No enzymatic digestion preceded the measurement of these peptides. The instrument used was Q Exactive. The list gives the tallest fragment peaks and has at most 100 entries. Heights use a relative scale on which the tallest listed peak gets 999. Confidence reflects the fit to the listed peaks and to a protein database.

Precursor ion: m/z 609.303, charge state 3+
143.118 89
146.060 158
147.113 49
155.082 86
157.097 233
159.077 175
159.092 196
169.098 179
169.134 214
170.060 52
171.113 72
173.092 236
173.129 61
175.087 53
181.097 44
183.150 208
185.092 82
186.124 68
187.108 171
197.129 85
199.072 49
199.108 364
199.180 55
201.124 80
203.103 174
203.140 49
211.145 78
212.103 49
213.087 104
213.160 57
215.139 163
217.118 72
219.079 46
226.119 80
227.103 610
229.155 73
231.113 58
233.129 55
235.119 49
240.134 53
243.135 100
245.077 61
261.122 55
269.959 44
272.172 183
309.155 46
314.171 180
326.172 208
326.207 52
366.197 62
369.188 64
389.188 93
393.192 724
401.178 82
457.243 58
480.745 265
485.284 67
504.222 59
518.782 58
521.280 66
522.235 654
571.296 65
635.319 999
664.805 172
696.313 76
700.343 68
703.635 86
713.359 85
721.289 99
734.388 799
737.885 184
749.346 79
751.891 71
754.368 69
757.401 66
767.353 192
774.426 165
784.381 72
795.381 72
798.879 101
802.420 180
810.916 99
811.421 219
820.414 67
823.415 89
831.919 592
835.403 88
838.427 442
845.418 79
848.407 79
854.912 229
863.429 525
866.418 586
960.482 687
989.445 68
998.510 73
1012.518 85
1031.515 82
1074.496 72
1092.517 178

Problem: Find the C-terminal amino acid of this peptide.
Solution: M, that is, methionine.

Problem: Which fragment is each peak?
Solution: y3 +SRM (393.192); y4 +E (522.235); y5 +L (635.319); y6 +V (734.388); y7 +E (863.429); y8 +P (960.482); y8(2+) (480.745); y9 +A (1031.515); y14(2+) (835.403); b2 +VG (157.097); b5 +TAR (485.284); b7 +YM[Oxidation] (795.381); b8 +A (866.418); b10 +PE (1092.517); y4-H2O (504.222); y5-H2O(2+) (309.155); y7-H2O (845.418); y15-H2O(2+) (854.912); b3-H2O (240.134); b7-H2O(2+) (389.188); b8-CH4SO (802.420); b8-H2O (848.407); b10-H2O (1074.496); a8 (838.427); TA-H2O internal (155.082); GT internal (159.077); AP internal (169.098); TA internal (173.092); PE-CO internal (199.108); VL internal (213.160); LE-CO internal (215.139); M[Oxidation]A internal (219.079); PE internal (227.103); LE internal (243.135); PEV internal (326.172)

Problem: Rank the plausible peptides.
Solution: VGTARYM[Oxidation]APEVLESRM (prob. 0.99)